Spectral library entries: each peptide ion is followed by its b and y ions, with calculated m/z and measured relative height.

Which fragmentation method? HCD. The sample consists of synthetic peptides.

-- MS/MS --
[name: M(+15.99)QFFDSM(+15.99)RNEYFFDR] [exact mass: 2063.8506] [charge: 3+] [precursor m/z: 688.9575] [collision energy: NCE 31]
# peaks
- [175.119,0.55] = y1
- [276.101,0.67] = b2
- [290.146,0.03] = y2
- [423.170,0.39] = b3
- [437.214,0.14] = y3
- [570.238,0.02] = b4
- [573.770,0.10] = y8(2+)
- [584.283,0.22] = y4
- [595.242,0.02] = b9(2+)
- [647.288,0.06] = y9(2+)
- [690.804,0.50] = y10(2+)
- [747.346,0.25] = y5
- [748.317,0.49] = y11(2+)
- [821.851,0.94] = y12(2+)
- [876.389,0.07] = y6
- [895.386,1.00] = y13(2+)
- [959.415,0.13] = y14(2+)
- [990.432,0.07] = y7

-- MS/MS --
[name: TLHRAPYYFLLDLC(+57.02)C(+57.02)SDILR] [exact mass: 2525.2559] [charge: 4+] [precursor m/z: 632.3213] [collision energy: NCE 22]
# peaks
- [175.119,0.05] = y1
- [215.139,0.01] = b2
- [288.203,0.06] = y2
- [352.198,0.01] = b3
- [382.192,0.13] = y6(2+)
- [401.287,0.05] = y3
- [420.230,0.01] = b7(2+)
- [459.256,0.01] = b11(3+)
- [462.207,0.19] = y7(2+)
- [497.598,0.04] = b12(3+)
- [501.761,0.02] = b8(2+)
- [508.299,0.01] = b4
- [516.314,0.11] = y4
- [518.749,0.08] = y8(2+)
- [535.293,0.09] = b13(3+)
- [575.296,0.12] = b9(2+)
- [588.636,0.05] = b14(3+)
- [603.346,0.30] = y5
- [631.838,0.25] = b10(2+)
- [688.380,0.12] = b11(2+)
- [745.893,1.00] = b12(2+)
- [763.377,0.51] = y6
- [802.435,0.25] = b13(2+)
- [882.451,0.08] = b14(2+)
- [923.407,0.16] = y7
- [962.466,0.01] = b15(2+)
- [1002.516,0.01] = b8
- [1063.495,0.02] = b17(2+)

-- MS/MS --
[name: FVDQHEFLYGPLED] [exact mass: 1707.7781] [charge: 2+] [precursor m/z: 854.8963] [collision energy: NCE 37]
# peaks
- [134.045,0.36] = y1
- [247.144,0.14] = b2
- [263.087,0.15] = y2
- [362.171,0.08] = b3
- [376.171,0.08] = y3
- [473.224,0.32] = y4
- [490.230,0.07] = b4
- [530.246,0.12] = y5
- [627.289,0.40] = b5
- [756.331,1.00] = b6
- [903.400,0.90] = b7
- [1016.484,0.45] = b8
- [1179.547,0.12] = b9
- [1236.568,0.35] = b10

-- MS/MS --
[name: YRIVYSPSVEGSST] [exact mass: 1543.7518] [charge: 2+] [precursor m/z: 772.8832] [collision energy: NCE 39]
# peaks
- [120.066,0.52] = y1
- [207.098,0.73] = y2
- [294.130,0.04] = y3
- [320.172,0.56] = b2
- [433.256,0.21] = b3
- [440.240,0.08] = b7(2+)
- [480.194,0.04] = y5
- [483.756,0.04] = b8(2+)
- [532.324,0.48] = b4
- [695.388,0.63] = b5
- [763.347,0.05] = y8
- [782.420,1.00] = b6
- [879.472,0.03] = b7
- [966.504,1.00] = b8
- [1065.573,0.33] = b9
- [1194.615,0.35] = b10
- [1251.637,0.14] = b11
- [1338.669,0.05] = b12

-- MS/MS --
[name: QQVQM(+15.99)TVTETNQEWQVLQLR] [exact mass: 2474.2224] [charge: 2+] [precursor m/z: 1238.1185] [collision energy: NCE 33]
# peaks
- [175.119,0.43] = y1
- [257.124,0.43] = b2
- [288.203,0.36] = y2
- [356.193,0.33] = b3
- [416.262,0.60] = y3
- [484.251,0.08] = b4
- [529.346,1.00] = y4
- [628.414,0.46] = y5
- [732.334,0.08] = b6
- [756.473,0.53] = y6
- [942.552,0.77] = y7
- [1071.595,0.32] = y8
- [1199.653,0.25] = y9
- [1313.696,0.44] = y10
- [1414.744,0.63] = y11
- [1543.786,0.31] = y12
- [1644.834,0.70] = y13
- [1743.902,0.13] = y14

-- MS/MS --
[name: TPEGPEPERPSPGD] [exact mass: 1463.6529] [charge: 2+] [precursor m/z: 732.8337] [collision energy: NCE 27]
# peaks
- [134.045,0.01] = y1
- [191.066,0.01] = y2
- [199.108,0.40] = b2
- [288.119,0.42] = y3
- [328.150,0.34] = b3
- [375.151,0.02] = y4
- [385.172,0.28] = b4
- [427.704,0.06] = y8(2+)
- [472.204,0.13] = y5
- [482.225,0.01] = b5
- [497.235,0.01] = b9(2+)
- [540.751,0.18] = y10(2+)
- [545.762,0.01] = b10(2+)
- [569.262,0.15] = y11(2+)
- [589.278,0.06] = b11(2+)
- [611.267,0.23] = b6
- [628.305,0.11] = y6
- [633.784,0.14] = y12(2+)
- [637.804,0.02] = b12(2+)
- [666.315,0.10] = b13(2+)
- [682.310,1.00] = y13(2+)
- [757.348,0.02] = y7
- [837.362,0.04] = b8
- [854.400,0.64] = y8
- [983.443,0.04] = y9
- [993.464,0.08] = b9
- [1080.496,0.32] = y10
- [1137.517,0.40] = y11
- [1177.548,0.08] = b11
- [1266.560,0.17] = y12
- [1363.612,0.01] = y13

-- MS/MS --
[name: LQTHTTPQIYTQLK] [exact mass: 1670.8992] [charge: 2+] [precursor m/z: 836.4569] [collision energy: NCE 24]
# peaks
- [260.197,0.22] = y2
- [581.304,0.32] = b5
- [652.366,0.22] = y5
- [665.362,0.50] = y11(2+)
- [682.352,0.46] = b6
- [715.886,0.70] = y12(2+)
- [990.562,1.00] = y8
- [1020.547,0.34] = b9
- [1091.609,0.47] = y9
- [1192.657,0.57] = y10
- [1412.717,0.20] = b12
- [1430.764,0.48] = y12

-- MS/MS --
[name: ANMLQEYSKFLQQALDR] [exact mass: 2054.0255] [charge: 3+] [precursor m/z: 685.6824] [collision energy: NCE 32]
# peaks
- [175.119,0.23] = y1
- [186.087,1.00] = b2
- [290.146,0.09] = y2
- [317.128,0.58] = b3
- [365.696,0.01] = y6(2+)
- [403.230,0.13] = y3
- [430.212,0.09] = b4
- [474.267,0.22] = y4
- [558.270,0.03] = b5
- [559.819,0.10] = y9(2+)
- [602.326,0.32] = y5
- [603.336,0.27] = y10(2+)
- [684.867,0.32] = y11(2+)
- [687.313,0.04] = b6
- [730.384,0.39] = y6
- [749.388,0.47] = y12(2+)
- [813.418,0.68] = y13(2+)
- [843.468,0.29] = y7
- [850.376,0.02] = b7
- [869.960,0.61] = y14(2+)
- [935.480,0.31] = y15(2+)
- [940.964,0.01] = b16(2+)
- [990.537,0.37] = y8
- [1065.503,0.01] = b9
- [1118.632,0.06] = y9
- [1205.664,0.10] = y10
- [1212.572,0.04] = b10
- [1368.727,0.03] = y11
- [1497.770,0.03] = y12